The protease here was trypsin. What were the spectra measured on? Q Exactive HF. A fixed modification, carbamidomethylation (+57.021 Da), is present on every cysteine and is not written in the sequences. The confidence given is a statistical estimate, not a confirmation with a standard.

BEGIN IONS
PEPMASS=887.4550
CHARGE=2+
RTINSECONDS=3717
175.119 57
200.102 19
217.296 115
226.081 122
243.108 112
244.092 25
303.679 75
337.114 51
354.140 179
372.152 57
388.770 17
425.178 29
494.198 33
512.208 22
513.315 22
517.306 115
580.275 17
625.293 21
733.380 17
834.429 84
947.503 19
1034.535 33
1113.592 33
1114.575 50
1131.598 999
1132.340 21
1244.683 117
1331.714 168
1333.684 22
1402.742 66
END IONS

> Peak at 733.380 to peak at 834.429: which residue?
Here the gap is 101.049, a match for threonine (T) with its residue mass of 101.048.

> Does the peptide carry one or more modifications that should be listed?
No, none to report.

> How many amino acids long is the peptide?
The peptide has 16 residues.

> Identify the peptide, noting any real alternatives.
1) ENQASLPSLTTDQTIR - 99%

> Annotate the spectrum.
1131.598 y10 | 354.140 b3-H2O | 1331.714 y12 | 226.081 b2-H2O | 1244.683 y11 | 517.306 y4 | 243.108 NQ internal | 834.429 y7 | 1402.742 y13 | 372.152 b3 | 175.119 y1 | 1114.575 y10-NH3 | 1113.592 y10-H2O | 1034.535 y9 | 425.178 b4-H2O | 244.092 b2 | 512.208 b5-H2O | 625.293 b6-H2O | 947.503 y8 | 200.102 QA internal | 733.380 y6